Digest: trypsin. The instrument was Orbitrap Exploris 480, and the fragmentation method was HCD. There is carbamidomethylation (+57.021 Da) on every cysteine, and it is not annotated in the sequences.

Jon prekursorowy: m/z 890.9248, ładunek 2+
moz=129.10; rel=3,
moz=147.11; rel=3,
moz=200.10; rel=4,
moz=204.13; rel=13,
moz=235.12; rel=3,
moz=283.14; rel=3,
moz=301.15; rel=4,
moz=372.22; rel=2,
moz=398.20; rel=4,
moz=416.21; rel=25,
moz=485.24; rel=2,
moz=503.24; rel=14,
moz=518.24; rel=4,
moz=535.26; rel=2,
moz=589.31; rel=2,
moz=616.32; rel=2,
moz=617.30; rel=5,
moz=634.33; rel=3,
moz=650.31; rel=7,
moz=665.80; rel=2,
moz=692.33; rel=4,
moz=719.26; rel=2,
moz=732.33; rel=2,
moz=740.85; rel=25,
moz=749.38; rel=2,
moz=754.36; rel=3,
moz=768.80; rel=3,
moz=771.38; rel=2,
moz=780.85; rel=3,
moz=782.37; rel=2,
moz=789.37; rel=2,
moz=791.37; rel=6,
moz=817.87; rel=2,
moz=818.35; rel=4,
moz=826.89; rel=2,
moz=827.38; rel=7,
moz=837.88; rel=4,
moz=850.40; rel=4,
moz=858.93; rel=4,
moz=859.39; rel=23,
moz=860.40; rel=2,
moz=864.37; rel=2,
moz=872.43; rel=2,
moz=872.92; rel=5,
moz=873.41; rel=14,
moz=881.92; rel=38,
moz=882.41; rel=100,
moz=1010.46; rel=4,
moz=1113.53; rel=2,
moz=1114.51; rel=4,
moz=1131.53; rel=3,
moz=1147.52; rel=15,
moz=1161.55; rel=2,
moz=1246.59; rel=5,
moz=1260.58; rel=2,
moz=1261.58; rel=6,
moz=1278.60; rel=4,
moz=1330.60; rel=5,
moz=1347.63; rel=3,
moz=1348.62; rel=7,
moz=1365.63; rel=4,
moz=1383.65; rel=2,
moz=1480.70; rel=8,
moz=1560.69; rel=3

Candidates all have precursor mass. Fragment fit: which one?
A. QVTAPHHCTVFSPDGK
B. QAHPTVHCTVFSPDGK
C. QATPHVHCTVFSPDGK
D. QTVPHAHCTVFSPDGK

Answer: C
The number of matched b and y ions is 16 for A, 21 for B, 26 for C and 16 for D.

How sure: 99%
Peak identities: y1-H2O (129.10), y1 (147.11), b2 (200.10), y2 (204.13), internal PH (235.12), b3-H2O (283.14), b3 (301.15), b4 (398.20), y4 (416.21), y5-H2O (485.24), y5 (503.24), b5-NH3 (518.24), b5 (535.26), b6-H2O (616.32), b6-NH3 (617.30), b6 (634.33), y6 (650.31), y12++ (692.33), y13++ (740.85), y7 (749.38), b7-NH3 (754.36), b7 (771.38), b14-NH3++ (780.85), y14-H2O++ (782.37), b14++ (789.37), y14++ (791.37), b15++ (817.87), y15++ (826.89), precursor-H2O++ (881.92), precursor-NH3++ (882.41), y9 (1010.46), b10-H2O (1113.53), b10-NH3 (1114.51), b10 (1131.53), y10 (1147.52), y11 (1246.59), b11-H2O (1260.58), b11-NH3 (1261.58), b11 (1278.60), b12-H2O (1347.63), b12-NH3 (1348.62), b12 (1365.63), y12 (1383.65), y13 (1480.70), b14-NH3 (1560.69)